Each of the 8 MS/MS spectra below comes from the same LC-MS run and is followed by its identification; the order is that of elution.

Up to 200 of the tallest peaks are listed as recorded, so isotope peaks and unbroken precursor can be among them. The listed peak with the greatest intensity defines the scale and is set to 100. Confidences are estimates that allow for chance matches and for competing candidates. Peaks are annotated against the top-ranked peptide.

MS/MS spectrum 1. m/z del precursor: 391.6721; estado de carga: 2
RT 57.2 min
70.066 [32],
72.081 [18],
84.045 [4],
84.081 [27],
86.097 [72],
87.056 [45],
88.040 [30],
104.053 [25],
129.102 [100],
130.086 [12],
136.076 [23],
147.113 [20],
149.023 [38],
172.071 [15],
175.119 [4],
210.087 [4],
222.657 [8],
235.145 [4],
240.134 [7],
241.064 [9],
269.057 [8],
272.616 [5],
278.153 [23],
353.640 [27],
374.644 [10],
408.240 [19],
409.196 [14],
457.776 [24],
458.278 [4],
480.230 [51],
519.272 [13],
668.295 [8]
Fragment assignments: 147.113 y1+, 278.153 y2+, 409.196 y3+, 480.230 y4+, 668.295 y6+, 172.071 b2+, 129.102 y1-H2O+, 130.086 y1-NH3+, 87.056 a1+, 84.081 K-NH3 immonium, 104.053 M immonium
Match: NGMAMMK [confident, 99%]
Calculated monoisotopic mass: 781.3285 Da

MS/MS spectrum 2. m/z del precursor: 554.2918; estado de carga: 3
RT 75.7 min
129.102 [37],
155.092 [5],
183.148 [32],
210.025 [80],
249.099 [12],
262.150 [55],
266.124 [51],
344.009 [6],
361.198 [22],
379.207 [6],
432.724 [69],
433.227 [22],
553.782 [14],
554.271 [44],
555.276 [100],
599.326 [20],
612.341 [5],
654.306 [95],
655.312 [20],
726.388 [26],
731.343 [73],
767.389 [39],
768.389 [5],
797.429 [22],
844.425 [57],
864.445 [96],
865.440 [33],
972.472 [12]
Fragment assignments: 654.306 y6+, 767.389 y7+, 864.445 y8+, 432.724 y8++, 612.341 b7+, 726.388 b8+, 797.429 b9+, 129.102 y1-H2O+, 262.150 b6-H2O++, 433.227 y8++ isotope, 655.312 y6+ isotope, 768.389 y7+ isotope
Match: AKAQAAANAPLGSSFEK [fairly confident, 90%]
Calculated monoisotopic mass: 1659.8580 Da

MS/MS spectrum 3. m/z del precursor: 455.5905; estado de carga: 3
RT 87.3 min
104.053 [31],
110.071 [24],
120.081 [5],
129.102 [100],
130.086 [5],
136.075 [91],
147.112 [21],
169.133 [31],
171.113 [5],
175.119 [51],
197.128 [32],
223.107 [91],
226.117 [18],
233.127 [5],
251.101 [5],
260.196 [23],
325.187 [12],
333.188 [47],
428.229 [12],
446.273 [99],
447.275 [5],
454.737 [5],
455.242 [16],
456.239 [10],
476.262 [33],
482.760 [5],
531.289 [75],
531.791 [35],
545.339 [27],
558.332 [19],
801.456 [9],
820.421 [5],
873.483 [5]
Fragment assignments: 175.119 y1+, 333.188 y3+, 446.273 y4+, 545.339 y5+, 873.483 y8+, 251.101 b2+, 820.421 b7+, 223.107 a2+, 171.113 internal AV, 136.075 Y immonium, 447.275 y4+ isotope
Match: SYLKQEAVLSAR [fairly confident, 95%]
Calculated monoisotopic mass: 1363.7460 Da

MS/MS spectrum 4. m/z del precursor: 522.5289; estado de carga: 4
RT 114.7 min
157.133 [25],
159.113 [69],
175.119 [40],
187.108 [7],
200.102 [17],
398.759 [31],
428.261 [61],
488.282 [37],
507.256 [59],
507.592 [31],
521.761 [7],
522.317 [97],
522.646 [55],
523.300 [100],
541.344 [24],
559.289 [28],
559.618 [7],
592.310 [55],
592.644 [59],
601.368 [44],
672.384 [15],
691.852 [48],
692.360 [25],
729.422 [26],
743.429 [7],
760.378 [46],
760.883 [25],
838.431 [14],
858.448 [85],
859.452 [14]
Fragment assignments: 175.119 y1+, 488.282 y4+, 601.368 y5+, 729.422 y6+, 691.852 y13++, 760.378 y14++, 507.256 y14+++, 838.431 y16++, 559.289 y16+++, 592.310 y17+++, 200.102 b3+, 507.592 y14+++ isotope, 559.618 y16+++ isotope, 592.644 y17+++ isotope, 692.360 y13++ isotope, 760.883 y14++ isotope
Match: AGAIVGVHGLSSGDHQIALER [fairly confident, 90%]
Calculated monoisotopic mass: 2086.0919 Da

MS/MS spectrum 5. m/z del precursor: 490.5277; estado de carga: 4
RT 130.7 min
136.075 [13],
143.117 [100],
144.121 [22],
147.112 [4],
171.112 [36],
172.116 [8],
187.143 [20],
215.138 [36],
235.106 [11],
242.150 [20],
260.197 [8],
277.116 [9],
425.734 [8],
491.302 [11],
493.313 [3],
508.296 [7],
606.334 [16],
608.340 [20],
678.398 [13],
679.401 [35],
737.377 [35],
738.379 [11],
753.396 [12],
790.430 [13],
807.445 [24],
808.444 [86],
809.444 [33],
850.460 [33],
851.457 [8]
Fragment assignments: 147.112 y1+, 493.313 y4+, 608.340 y5+, 737.377 y6+, 850.460 y7+, 425.734 y7++, 242.150 b2+, 679.401 b6-NH3+, 808.444 b7-NH3+, 738.379 y6+ isotope, 809.444 b7-NH3+ isotope, 851.457 y7+ isotope
Match: LQIKVNEQGVIEDAKFK [fairly confident, 90%]
Calculated monoisotopic mass: 1958.0837 Da

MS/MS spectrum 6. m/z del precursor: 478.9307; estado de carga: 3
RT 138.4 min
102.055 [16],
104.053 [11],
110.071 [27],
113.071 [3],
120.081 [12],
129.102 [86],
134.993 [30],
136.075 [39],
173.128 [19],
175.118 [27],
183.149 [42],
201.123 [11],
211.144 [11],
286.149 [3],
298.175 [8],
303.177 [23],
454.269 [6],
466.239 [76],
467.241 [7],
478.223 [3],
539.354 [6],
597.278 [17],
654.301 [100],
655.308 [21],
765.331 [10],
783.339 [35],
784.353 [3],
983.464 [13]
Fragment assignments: 175.118 y1+, 303.177 y2+, 466.239 y3+, 597.278 y4+, 654.301 y5+, 783.339 y6+, 983.464 y8+, 539.354 b5+, 286.149 y2-NH3+, 765.331 y6-H2O+, 173.128 internal IS-CO, 183.149 internal PI-CO, 201.123 internal IS, 211.144 internal PI, 298.175 internal PIS, 102.055 E immonium, 104.053 M immonium, 136.075 Y immonium, 467.241 y3+ isotope, 655.308 y5+ isotope
Match: IKPISLEGMYQR [confident, 98%]
Calculated monoisotopic mass: 1433.7701 Da

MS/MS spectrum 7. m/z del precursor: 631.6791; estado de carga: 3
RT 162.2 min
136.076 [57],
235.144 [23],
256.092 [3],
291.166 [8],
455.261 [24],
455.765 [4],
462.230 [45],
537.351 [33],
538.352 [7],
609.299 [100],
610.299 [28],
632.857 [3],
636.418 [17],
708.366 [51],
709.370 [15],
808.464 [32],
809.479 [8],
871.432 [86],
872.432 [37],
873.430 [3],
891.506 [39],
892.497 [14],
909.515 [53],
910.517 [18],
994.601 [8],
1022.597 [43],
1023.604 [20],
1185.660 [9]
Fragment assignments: 291.166 y3+, 462.230 y5+, 609.299 y6+, 708.366 y7+, 871.432 y8+, 537.351 b5+, 636.418 b6+, 808.464 b8+, 909.515 b9+, 455.261 b9++, 1022.597 b10+, 1185.660 b11+, 891.506 b9-H2O+, 994.601 a10+, 136.076 Y immonium, 455.765 b9++ isotope, 538.352 b5+ isotope, 610.299 y6+ isotope, 709.370 y7+ isotope, 872.432 y8+ isotope, 873.430 y8+ 2nd isotope, 910.517 b9+ isotope, 1023.604 b10+ isotope
Match: ARPLVVGDTIYVFGNSGK [confident, 99%]
Calculated monoisotopic mass: 1892.0156 Da

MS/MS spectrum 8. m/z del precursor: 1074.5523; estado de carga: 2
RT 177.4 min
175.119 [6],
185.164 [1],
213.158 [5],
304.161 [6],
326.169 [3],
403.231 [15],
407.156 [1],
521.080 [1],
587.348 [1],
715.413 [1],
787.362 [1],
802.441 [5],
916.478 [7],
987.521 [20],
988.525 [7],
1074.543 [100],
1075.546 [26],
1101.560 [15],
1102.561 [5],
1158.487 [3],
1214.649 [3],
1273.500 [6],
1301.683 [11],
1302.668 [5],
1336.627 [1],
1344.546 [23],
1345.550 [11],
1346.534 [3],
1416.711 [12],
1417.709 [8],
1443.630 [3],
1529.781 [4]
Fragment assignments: 175.119 y1+, 304.161 y2+, 403.231 y3+, 587.348 y5+, 715.413 y6+, 802.441 y7+, 987.521 y9+, 1101.560 y10+, 1214.649 y11+, 1301.683 y12+, 1416.711 y13+, 1529.781 y14+, 213.158 b2+, 185.164 a2+, 1074.543 prec++, 407.156 internal FGSD, 988.525 y9+ isotope, 1102.561 y10+ isotope, 1417.709 y13+ isotope
Match: VLFGSDLDSLNGQSQAIVER [confident, 99%]
Calculated monoisotopic mass: 2147.0859 Da

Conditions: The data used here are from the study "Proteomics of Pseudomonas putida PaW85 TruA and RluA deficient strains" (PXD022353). Source species: Pseudomonas putida KT2440. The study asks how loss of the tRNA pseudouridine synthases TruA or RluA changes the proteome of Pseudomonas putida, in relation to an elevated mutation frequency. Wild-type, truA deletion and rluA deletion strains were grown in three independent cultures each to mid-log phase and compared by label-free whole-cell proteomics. Experimental condition: strain: PaW85 (KT2440 isogenic); material: whole cells; genotype: rluA deletion; medium: M9 glucose + casamino acids; time: mid-log phase. The digestion used trypsin. MS/MS acquired on LTQ Orbitrap XL.